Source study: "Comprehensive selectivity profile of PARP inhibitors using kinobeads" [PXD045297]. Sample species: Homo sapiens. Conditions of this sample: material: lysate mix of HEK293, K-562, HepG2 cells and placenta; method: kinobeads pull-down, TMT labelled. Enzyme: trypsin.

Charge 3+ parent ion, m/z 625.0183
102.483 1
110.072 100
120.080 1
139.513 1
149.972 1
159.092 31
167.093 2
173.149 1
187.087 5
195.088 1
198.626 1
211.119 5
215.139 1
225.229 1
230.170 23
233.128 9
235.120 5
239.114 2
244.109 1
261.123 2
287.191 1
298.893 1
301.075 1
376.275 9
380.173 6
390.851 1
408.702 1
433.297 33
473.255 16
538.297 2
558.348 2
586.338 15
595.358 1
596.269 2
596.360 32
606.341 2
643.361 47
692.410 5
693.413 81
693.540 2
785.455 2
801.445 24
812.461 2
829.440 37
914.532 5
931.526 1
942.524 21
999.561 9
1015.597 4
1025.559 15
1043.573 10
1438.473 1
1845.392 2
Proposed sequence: (tmt)-GGELGWLTHPYGK(tmt)
Conf.: 99%
Modifications: a TMT 6/10/11-plex tag on the N-terminus and a TMT 6/10/11-plex tag on K13
Precursor mass error: +1.7 ppm
Matched intensity: 89%
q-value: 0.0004
Protein: Ephrin type-A receptor 2 (EPHA2, P29317)
Observed mass: 1872.033 Da
Peptide ends: one end was not made by the enzyme
Fragment ions:
376.275 y(1) +K(tmt)
433.297 y(2) +G
596.360 y(3) +Y
693.413 y(4) +P
931.526 y(6) +TH
287.191 b(1) +(tmt)-G
473.255 b(3) +GE
586.338 b(4) +L
643.361 b(5) +G
829.440 b(6) +W
942.524 b(7) +L
1043.573 b(8) +T
1025.559 b(8)-H2O
558.348 a(4)
801.445 a(6)
914.532 a(7)
211.119 internal TH-CO
215.139 internal LT
233.128 internal PY-CO
235.120 internal HP
239.114 internal TH
244.109 internal GW
261.123 internal PY
110.072 immonium H
159.092 immonium W
230.170 whole tag